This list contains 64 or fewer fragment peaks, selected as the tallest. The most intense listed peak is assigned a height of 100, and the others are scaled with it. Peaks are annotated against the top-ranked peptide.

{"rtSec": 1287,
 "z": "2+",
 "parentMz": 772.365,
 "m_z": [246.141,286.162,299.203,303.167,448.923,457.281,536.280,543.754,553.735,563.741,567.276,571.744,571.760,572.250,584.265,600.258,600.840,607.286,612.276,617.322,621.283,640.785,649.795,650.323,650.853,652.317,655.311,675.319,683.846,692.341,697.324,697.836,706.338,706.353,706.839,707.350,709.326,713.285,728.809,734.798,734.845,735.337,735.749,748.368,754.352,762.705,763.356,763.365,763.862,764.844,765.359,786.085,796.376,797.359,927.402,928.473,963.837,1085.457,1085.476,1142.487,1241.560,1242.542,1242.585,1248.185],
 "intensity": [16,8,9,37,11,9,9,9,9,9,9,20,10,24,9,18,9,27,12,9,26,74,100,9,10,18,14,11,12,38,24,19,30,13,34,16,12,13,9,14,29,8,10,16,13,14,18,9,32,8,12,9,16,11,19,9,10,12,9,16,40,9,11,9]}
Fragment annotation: {"y3": 246.141, "y4": 303.167, "y8": 617.322, "y9": 748.368, "b7": 709.326, "b9": 927.402, "b11": 1085.476, "b12": 1142.487, "b12(2+)": 571.744, "b13": 1241.560, "b13(2+)": 621.283, "b14(2+)": 649.795, "b15(2+)": 706.338, "b16(2+)": 734.845, "b13-18(2+)": 612.276, "b14-18(2+)": 640.785, "b15-18(2+)": 697.324, "parent-18(2+)": 763.356, "parent-17(2+)": 763.862, "b12(2+) 13C": 572.250, "b15(2+) 13C": 706.839}
Likeliest peptide: SSSSFRGSMGTGVGLGG
Confidence: 99%
Chemical formula: C62H102N20O24S
Explained intensity: 53%
Taxon: Mus musculus
Precursor neutral mass: 1542.715 Da

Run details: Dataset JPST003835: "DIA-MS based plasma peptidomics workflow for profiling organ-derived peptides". organism=Mus musculus. Sample details: material: pancreas; extract: endogenous peptide extract. Protease treatment was omitted before the peptides were measured. Measured on timsTOF HT.